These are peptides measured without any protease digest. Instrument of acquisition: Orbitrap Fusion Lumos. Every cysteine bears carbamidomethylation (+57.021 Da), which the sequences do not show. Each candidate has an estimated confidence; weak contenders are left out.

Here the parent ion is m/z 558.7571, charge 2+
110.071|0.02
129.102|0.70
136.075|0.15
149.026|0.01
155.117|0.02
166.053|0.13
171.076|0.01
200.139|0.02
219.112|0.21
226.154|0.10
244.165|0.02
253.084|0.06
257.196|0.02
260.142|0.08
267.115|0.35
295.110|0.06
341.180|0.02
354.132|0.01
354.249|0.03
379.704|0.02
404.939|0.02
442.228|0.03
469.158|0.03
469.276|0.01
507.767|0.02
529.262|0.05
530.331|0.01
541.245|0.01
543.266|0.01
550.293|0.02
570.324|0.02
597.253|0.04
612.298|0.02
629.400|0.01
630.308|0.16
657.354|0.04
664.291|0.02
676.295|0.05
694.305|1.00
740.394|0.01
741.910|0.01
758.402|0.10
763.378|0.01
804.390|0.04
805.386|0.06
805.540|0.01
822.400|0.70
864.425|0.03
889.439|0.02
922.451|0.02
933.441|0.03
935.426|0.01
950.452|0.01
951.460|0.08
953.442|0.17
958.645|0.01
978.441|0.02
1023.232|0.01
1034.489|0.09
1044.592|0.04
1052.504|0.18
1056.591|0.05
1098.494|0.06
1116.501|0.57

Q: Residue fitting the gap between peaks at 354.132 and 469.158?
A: Here the gap is 115.026, a match for aspartate (D) with its residue mass of 115.027.

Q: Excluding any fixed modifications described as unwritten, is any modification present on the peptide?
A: Yes. The peptide carries the following: oxidation on M9.

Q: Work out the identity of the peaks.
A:
- immonium Y, 136.075
- y1+, 166.053
- internal KP, 226.154
- y2+, 253.084
- internal MK, 260.142
- a2+, 267.115
- b2+, 295.110
- internal PKD, 341.180
- y3+, 354.132
- internal KPK, 354.249
- internal PKDT, 442.228
- y4+, 469.158
- internal KPKD, 469.276
- internal PKDTS, 529.262
- y5+, 597.253
- y6-CH4SO+, 630.308
- y6-H2O+, 676.295
- y6+, 694.305
- y7-CH4SO+, 758.402
- b6+, 763.378
- y7-H2O+, 804.390
- y7+, 822.400
- b7+, 864.425
- y8-CH4SO+, 889.439
- b8-H2O+, 933.441
- y8-H2O+, 935.426
- b8+, 951.460
- y8+, 953.442
- prec+, 1116.501

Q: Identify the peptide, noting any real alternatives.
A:
1. YMKPKDTSM[Oxidation] (confidence 0.99)

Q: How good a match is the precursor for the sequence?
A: A theoretical m/z of 558.7568 puts the error at +0.5 ppm.

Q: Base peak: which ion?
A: The ion at m/z 694.305 is y6+, corresponding to the last 6 residues (PKDTSM), charge 1+.

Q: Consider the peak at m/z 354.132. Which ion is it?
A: The m/z 354.132 peak is y3+, meaning the last 3 residues (TSM), charge 1+.

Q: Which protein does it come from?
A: E3 ubiquitin-protein ligase RNF113A (RNF113A, O15541, Homo sapiens), residues 162 to 170.